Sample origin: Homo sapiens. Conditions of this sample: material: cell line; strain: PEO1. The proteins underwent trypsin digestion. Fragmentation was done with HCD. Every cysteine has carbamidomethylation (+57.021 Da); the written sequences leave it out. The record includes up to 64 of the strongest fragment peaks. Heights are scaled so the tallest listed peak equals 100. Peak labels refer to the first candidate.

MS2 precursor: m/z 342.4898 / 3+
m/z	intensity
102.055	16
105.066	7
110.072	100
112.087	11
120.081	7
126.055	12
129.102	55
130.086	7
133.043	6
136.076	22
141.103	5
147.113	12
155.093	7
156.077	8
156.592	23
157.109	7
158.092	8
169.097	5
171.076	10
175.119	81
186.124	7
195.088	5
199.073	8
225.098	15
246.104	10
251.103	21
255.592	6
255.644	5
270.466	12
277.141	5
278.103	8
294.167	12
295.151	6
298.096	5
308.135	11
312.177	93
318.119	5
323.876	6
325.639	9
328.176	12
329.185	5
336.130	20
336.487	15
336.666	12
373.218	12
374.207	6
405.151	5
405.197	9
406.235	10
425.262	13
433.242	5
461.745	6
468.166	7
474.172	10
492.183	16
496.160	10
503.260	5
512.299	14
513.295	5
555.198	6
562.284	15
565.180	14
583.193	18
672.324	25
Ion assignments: 102.055 = a1, 110.072 = imm. H, 112.087 = imm. R-NH3, 133.043 = imm. C(cam), 156.592 = y2²⁺, 157.109 = y1-H2O, 158.092 = y1-NH3, 175.119 = y1, 199.073 = b2-H2O, 225.098 = SH internal, 270.466 = y6³⁺, 294.167 = y2-H2O, 295.151 = y2-NH3, 298.096 = HC internal, 312.177 = y2, 336.130 = b3-H2O, 336.487 = precursor-H2O³⁺, 336.666 = y5²⁺, 405.197 = y6²⁺, 425.262 = y3, 496.160 = b4-H2O, 512.299 = y4, 583.193 = b5-H2O, 672.324 = y5
Sequences that fit:
* ESHCSIHR | 99%
Modifications: only the fixed ones
Calculated monoisotopic mass: 1024.4509 Da
Share of listed intensity explained: 58%
From protein: Centromere protein M (CENPM, Q9NSP4)
Protein's organism: Homo sapiens
Neutral mass: 1024.448 Da
Residues the ladder does not order: E1-S2